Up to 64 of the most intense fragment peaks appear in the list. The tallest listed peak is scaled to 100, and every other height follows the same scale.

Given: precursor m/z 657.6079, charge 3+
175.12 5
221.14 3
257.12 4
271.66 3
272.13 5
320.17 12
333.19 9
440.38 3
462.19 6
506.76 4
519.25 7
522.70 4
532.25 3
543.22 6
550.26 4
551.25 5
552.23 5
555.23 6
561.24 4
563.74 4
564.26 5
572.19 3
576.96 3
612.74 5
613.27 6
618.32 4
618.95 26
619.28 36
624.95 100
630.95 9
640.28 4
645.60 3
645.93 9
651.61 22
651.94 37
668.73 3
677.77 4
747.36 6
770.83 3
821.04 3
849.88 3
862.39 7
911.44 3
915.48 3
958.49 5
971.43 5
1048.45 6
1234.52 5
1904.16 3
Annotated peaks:
175.12	y1
221.14	b3++
320.17	b5-H3PO4++
333.19	y3
462.19	b7++
519.25	y5
555.23	b9++
563.74	b10-H3PO4++
612.74	b10++
618.32	y6
624.95	parent-H3PO4+++
651.61	parent-H2O+++
651.94	parent-NH3+++
747.36	y7
770.83	b14-H3PO4++
849.88	b16-H3PO4++
862.39	y8
1048.45	y10
1234.52	y12
Candidate: QRRES(+79.97)GEGEDEVADSAR (probable, 95%)
Modifications: phosphorylation on S5; Intensity explained: 58%

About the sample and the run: Sample source (organism): Cricetulus griseus. Conditions of this sample: strain: CHO-K1 (monoclonal antibody producing); material: cells; medium: SFM-II; treatment: temperature shift to 31 °C. The proteins were cleaved with trypsin. Peptides were fragmented with HCD and the spectra were recorded on Orbitrap Eclipse.